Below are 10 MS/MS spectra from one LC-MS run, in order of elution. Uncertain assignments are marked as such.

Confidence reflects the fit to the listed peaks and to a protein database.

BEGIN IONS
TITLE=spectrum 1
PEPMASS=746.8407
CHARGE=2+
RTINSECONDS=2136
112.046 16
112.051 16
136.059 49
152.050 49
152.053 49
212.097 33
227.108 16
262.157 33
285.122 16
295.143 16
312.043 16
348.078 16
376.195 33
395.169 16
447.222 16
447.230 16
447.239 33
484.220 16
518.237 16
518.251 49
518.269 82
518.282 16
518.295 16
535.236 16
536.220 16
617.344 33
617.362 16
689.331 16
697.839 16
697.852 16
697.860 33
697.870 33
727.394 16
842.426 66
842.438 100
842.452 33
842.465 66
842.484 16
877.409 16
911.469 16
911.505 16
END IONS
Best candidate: TGGGPNS[+79.9663]PQVAANSR
P(correct): 0.90
Precursor error: +13.5 ppm
Identified fragments: y5 at 518.269, y3 at 376.195, y6 at 617.344, y8 at 842.452, y4 at 447.230, b6 at 484.220, parent-H3PO4²⁺ at 697.839, y7-H2O at 727.394, b10-H3PO4 at 877.409, y9-H3PO4 at 911.469

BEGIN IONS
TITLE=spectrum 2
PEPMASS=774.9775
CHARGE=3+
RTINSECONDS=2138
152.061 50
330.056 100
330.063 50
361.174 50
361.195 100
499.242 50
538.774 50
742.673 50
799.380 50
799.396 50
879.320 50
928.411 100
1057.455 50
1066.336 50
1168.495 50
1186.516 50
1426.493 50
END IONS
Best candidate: APGQKDS[+79.9663]DEEEEEAETHGER
P(correct): 0.90
Precursor error: +8.0 ppm
Identified fragments: y8 at 928.411, y7 at 799.380, b8 at 879.320, y9 at 1057.455, b11-H3PO4 at 1168.495, y10 at 1186.516

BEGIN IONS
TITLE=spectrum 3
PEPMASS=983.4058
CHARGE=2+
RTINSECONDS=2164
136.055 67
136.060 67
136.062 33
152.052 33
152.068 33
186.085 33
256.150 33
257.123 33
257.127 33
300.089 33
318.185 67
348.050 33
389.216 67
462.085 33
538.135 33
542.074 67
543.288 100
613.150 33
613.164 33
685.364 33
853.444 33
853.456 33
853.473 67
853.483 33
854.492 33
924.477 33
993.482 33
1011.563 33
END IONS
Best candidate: GQAADSDDDS[+79.9663]APAAAGPAGGGK
P(correct): 0.50
Close rivals: GQAADS[+79.9663]DDDSAPAAAGPAGGGK (0.40)
Identified fragments, taking the likeliest candidate: y7 at 543.288, y5 at 389.216, b2 at 186.085, b3 at 257.123, y9 at 685.364, y11 at 853.456, y12 at 924.477

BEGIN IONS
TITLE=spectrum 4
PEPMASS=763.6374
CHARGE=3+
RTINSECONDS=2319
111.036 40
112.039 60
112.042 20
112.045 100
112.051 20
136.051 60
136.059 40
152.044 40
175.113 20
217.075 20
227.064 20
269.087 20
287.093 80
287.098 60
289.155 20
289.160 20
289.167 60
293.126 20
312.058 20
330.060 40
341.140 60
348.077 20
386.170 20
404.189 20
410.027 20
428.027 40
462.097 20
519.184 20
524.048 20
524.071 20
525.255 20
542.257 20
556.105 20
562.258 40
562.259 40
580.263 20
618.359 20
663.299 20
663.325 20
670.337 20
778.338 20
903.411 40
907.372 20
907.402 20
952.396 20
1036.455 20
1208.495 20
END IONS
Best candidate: DGNVGVS[+79.9663]DKEGDEEDTSADGGR
P(correct): 0.90
Precursor error: +8.3 ppm
Identified fragments: b3 at 287.098, y6 at 562.258, b3-H2O at 269.087, y3 at 289.160, b4 at 386.170, y4 at 404.189, b6 at 542.257, y7 at 663.299, y8 at 778.338, y9 at 907.372, b9 at 952.396

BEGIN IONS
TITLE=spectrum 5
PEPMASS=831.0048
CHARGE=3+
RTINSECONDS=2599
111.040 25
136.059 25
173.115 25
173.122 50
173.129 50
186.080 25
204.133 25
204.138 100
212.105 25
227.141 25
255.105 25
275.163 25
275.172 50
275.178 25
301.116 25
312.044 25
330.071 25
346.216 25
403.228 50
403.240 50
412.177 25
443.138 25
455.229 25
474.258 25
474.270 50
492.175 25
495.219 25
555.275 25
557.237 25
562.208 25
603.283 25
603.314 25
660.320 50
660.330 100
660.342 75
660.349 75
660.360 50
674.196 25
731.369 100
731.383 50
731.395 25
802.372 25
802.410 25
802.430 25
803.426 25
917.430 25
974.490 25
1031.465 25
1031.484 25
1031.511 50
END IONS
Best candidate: S[+79.9663]IDGGAATESM[+15.9949]DGGDGGDAAGEAGAAGK
P(correct): 0.35
Close rivals: SIDGGAATES[+79.9663]M[+15.9949]DGGDGGDAAGEAGAAGK (0.30); SIDGGAAT[+79.9663]ESM[+15.9949]DGGDGGDAAGEAGAAGK (0.25)
Identified fragments, taking the likeliest candidate: y8 at 660.330, y9 at 731.369, y3 at 275.172, y5 at 403.228, y6 at 474.270, y2 at 204.133, internal-DGGA at 301.116, b5-H3PO4 at 412.177, y7 at 603.314, y10 at 802.410, y11 at 917.430, y13 at 1031.484

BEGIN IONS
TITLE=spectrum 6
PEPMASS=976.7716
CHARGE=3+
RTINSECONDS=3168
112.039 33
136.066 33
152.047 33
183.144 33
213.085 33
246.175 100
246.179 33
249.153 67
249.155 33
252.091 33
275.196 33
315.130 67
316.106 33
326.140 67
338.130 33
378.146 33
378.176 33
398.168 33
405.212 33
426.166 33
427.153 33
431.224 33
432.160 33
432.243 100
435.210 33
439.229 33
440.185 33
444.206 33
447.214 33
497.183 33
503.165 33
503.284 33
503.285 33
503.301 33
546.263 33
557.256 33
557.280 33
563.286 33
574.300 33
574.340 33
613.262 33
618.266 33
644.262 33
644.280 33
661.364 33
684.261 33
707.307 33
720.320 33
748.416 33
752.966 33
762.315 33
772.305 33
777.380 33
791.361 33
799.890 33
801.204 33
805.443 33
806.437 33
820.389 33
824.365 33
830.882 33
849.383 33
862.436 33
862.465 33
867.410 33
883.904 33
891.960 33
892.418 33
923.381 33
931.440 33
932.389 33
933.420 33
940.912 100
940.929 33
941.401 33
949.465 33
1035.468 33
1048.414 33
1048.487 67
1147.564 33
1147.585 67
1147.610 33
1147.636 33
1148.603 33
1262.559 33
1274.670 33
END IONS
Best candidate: YLQDAEADAAPSGPGNGS[+79.9663]PTSGGSSAAGEVK
P(correct): 0.80
Close rivals: YLQDAEADAAPS[+79.9663]GPGNGSPTSGGSSAAGEVK (0.10)
Identified fragments, taking the likeliest candidate: y4 at 432.243, y21²⁺ at 940.912, y2 at 246.179, a2 at 249.155, b3 at 405.212, y5 at 503.284, y7 at 661.364, b6 at 720.320, b7 at 791.361, y19-H3PO4²⁺ at 799.890, y10 at 862.436, y11-H2O at 931.440, y21-NH3²⁺ at 932.389, y11 at 949.465, y13 at 1147.564

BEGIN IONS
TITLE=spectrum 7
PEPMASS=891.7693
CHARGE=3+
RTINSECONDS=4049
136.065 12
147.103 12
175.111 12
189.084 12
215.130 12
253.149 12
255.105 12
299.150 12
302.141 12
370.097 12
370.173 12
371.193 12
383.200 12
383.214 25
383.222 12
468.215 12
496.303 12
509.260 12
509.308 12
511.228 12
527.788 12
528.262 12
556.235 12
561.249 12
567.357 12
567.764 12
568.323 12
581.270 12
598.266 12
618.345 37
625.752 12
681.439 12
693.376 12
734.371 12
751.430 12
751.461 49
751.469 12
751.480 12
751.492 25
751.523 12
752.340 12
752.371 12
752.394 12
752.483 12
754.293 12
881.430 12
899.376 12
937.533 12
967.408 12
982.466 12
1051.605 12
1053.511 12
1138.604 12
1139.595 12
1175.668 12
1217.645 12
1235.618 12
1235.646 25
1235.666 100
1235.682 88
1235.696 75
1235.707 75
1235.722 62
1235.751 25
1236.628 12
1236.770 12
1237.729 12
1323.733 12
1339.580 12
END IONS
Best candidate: TST[+79.9663]PTADNVATEAVPSNADALALHAR
P(correct): 0.50
Close rivals: TSTPT[+79.9663]ADNVATEAVPSNADALALHAR (0.15); TSTPTADNVAT[+79.9663]EAVPSNADALALHAR (0.10); T[+79.9663]STPTADNVATEAVPSNADALALHAR (0.10)
Identified fragments, taking the likeliest candidate: y7 at 751.461, y3 at 383.214, y12 at 1235.646, b2 at 189.084, b3 at 370.097, y4 at 496.303, y9 at 937.533, y11 at 1138.604, y12-H2O at 1217.645

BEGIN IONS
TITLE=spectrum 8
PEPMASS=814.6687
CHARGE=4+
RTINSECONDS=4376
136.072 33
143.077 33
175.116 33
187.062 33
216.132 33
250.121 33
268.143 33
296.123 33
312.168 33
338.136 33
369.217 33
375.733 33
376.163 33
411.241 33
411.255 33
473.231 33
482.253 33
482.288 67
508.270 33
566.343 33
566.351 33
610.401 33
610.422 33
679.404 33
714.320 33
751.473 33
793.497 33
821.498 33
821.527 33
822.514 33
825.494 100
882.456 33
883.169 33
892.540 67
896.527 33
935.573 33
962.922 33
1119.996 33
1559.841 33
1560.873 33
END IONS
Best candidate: RPGALALAAAAAGDGS[+79.9663]PAPDT[+79.9663]PSALASQPPLKR
P(correct): 0.60
Close rivals: RPGALALAAAAAGDGS[+79.9663]PAPDTPS[+79.9663]ALASQPPLKR (0.25)
Identified fragments, taking the likeliest candidate: y7 at 825.494, b11²⁺ at 482.288, b10 at 892.540, y1 at 175.116, b8²⁺ at 375.733, b9²⁺ at 411.255, b6 at 566.343, y5 at 610.401, a9 at 793.497, b9 at 821.498, y8 at 896.527, y15-H3PO4 at 1559.841

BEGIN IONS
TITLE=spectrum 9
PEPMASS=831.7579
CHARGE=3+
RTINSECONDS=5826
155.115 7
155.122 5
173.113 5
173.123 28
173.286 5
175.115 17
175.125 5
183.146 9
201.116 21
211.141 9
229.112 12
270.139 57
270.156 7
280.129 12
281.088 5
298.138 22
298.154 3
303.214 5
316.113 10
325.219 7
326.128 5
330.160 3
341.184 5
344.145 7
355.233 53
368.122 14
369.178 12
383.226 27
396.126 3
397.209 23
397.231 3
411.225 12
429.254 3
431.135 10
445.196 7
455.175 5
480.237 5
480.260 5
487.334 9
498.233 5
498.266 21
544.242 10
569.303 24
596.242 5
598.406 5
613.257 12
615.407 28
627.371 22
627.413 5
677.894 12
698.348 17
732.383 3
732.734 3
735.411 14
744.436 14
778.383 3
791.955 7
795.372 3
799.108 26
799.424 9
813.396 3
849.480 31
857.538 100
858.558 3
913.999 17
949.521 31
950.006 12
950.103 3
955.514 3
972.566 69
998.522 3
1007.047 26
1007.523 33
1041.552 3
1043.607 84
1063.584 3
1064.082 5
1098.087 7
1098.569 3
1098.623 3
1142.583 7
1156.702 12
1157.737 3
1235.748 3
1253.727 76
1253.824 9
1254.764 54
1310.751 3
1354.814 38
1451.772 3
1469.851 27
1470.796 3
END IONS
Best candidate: S[+79.9663]LSLDAEDLDTPIADLEQALKR
P(correct): 0.60
Close rivals: SLS[+79.9663]LDAEDLDTPIADLEQALKR (0.40)
Identified fragments, taking the likeliest candidate: y7 at 857.538, y9 at 1043.607, y11 at 1253.727, y8 at 972.566, y17²⁺ at 949.521, y5 at 615.407, b4-H3PO4 at 383.226, b6-H3PO4 at 569.303, internal-PIAD at 397.209, y11²⁺ at 627.371, b5-H3PO4 at 498.266, b7-H3PO4 at 698.348, y16²⁺ at 913.999, y13²⁺ at 735.411, y6 at 744.436, b3 at 368.122, y12²⁺ at 677.894, internal-DAE at 316.113, y4 at 487.334, internal-DLD at 344.145, internal-DLDT at 445.196, y14²⁺ at 791.955, y20-H2O²⁺ at 1098.087, b2 at 281.088, y2 at 303.214, b5 at 596.242, y8-NH3 at 955.514, y18-NH3²⁺ at 998.522, y20-NH3²⁺ at 1098.569, y13-H2O at 1451.772

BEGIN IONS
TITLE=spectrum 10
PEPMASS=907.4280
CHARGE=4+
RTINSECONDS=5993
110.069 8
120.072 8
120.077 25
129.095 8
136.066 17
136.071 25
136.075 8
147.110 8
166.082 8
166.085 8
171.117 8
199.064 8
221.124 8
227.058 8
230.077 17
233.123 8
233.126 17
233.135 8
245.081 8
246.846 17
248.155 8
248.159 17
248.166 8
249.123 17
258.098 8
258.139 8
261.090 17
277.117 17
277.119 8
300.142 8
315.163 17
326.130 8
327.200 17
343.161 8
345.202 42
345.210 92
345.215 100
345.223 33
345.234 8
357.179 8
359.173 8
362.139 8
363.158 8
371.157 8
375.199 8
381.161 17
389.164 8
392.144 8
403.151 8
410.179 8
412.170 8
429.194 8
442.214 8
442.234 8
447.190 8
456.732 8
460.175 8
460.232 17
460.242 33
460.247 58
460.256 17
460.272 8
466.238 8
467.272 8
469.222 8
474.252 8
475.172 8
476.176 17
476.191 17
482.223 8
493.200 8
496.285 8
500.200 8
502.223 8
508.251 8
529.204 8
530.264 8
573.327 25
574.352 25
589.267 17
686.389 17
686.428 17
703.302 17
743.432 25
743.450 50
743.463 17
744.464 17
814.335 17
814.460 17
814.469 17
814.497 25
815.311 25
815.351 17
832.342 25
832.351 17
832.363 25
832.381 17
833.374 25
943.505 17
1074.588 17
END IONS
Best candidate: VM[+15.9949]DNIDQPYYGYNAATDTFEDLMEAGIIDPTK
P(correct): 0.90
Precursor error: +19.6 ppm
Identified fragments: y3 at 345.215, y4 at 460.242, y5 at 573.327, y7 at 743.432, y2 at 248.159, y3-H2O at 327.200, b4 at 476.176, b5 at 589.267, b7-H2O at 814.335, y8 at 814.469, b7 at 832.351, y9 at 943.505, Imm-Y at 136.075, y1 at 147.110, internal-DNI at 343.161, internal-IDQ at 357.179, b3 at 362.139, internal-FED at 392.144, y4-H2O at 442.234

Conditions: The material is from Chlamydomonas reinhardtii. Phosphoproteomics of Chlamydomonas reinhardtii wild type and phototropin mutant cells to find kinases in the phototropin signaling pathway. Cells were dark acclimated and then exposed to blue light. Protease used: trypsin. Recorded on TripleTOF 5600.